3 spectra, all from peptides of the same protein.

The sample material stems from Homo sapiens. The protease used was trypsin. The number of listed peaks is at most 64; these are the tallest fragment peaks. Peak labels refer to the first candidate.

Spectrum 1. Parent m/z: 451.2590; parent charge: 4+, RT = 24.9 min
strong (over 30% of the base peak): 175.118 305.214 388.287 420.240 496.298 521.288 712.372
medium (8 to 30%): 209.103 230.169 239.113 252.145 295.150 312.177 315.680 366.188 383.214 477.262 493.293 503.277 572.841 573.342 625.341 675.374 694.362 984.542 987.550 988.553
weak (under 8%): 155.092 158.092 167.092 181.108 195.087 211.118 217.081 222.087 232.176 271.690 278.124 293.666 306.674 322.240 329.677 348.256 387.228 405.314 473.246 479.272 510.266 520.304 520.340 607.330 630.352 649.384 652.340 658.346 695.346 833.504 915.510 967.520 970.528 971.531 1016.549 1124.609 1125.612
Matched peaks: 175.118 y1 | 312.177 y2 | 383.214 y3 | 496.298 y4 | 625.341 y5 | 712.372 y6 | 572.841 y7^2 | 420.240 b1 | 521.288 b2 | 658.346 b3 | 329.677 b3^2 | 158.092 y1-NH3 | 295.150 y2-NH3 | 366.188 y3-NH3 | 479.272 y4-NH3 | 607.330 y5-H2O | 694.362 y6-H2O | 695.346 y6-NH3 | 503.277 b2-H2O | 493.293 a2 | 630.352 a3 | 181.108 internal AH-CO | 209.103 internal AH | 211.118 internal TH-CO | 217.081 internal SE | 239.113 internal TH | 520.340 internal K[+304.2071]S | 649.384 internal K[+304.2071]SE | 305.214 intact tag | 573.342 y7^2 13C
Top candidate: [+304.2071]-DTHK[+304.2071]SEIAHR
Match confidence: firm, 99%

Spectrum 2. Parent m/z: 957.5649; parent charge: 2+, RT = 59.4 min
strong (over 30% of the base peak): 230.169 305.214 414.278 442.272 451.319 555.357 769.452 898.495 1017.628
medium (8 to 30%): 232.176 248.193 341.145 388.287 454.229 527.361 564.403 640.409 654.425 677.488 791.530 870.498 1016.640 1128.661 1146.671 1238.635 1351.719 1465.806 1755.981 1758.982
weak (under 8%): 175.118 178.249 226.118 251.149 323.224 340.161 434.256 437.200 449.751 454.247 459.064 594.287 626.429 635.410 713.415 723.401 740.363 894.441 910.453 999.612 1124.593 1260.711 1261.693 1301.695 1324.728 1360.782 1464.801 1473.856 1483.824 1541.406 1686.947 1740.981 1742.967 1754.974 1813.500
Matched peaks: 451.319 y1 | 564.403 y2 | 677.488 y3 | 791.530 y4 | 1016.640 y6 | 1260.711 y8 | 442.272 b1 | 555.357 b2 | 654.425 b3 | 769.452 b4 | 898.495 b5 | 449.751 b5^2 | 999.612 y6-NH3 | 1128.661 y7-NH3 | 723.401 b10-H2O^2 | 414.278 a1 | 527.361 a2 | 626.429 a3 | 870.498 a5 | 226.118 internal PQ | 340.161 internal PQN | 305.214 intact tag
Top candidate: [+304.2071]-HLVDEPQNLIK[+304.2071]
Match confidence: firm, 99%

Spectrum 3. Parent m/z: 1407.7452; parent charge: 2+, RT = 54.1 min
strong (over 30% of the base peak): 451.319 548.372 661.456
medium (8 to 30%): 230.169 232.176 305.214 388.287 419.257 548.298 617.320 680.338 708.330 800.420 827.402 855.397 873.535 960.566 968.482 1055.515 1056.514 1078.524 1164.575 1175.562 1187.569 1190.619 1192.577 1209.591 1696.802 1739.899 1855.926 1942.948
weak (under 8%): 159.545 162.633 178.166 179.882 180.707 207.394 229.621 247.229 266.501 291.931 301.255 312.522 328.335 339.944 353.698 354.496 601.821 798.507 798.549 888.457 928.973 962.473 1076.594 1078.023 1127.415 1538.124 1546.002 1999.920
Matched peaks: 451.319 y1 | 548.372 y2 | 661.456 y3 | 873.535 y5 | 960.566 y6 | 1190.619 y8 | 419.257 b1 | 548.298 b2 | 708.330 b3 | 855.397 b4 | 968.482 b5 | 1055.515 b6 | 1192.577 b7 | 1739.899 b9 | 962.473 b11-H2O^2 | 680.338 a3 | 827.402 a4 | 1164.575 a7 | 800.420 internal HK[+304.2071]DD | 305.214 intact tag | 1056.514 b6 13C
Top candidate: [+304.2071]-NEC[+57.0215]FLSHK[+304.2071]DDSPDLPK[+304.2071]
Match confidence: firm, 99%

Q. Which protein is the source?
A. Albumin (ALB, P02769, Bos taurus).

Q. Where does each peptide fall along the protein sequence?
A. DTHKSEIAHR (25-34), NECFLSHKDDSPDLPK (123-138), HLVDEPQNLIK (402-412).

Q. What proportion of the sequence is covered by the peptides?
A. The coverage comes to 37 of 607 residues, or 6%.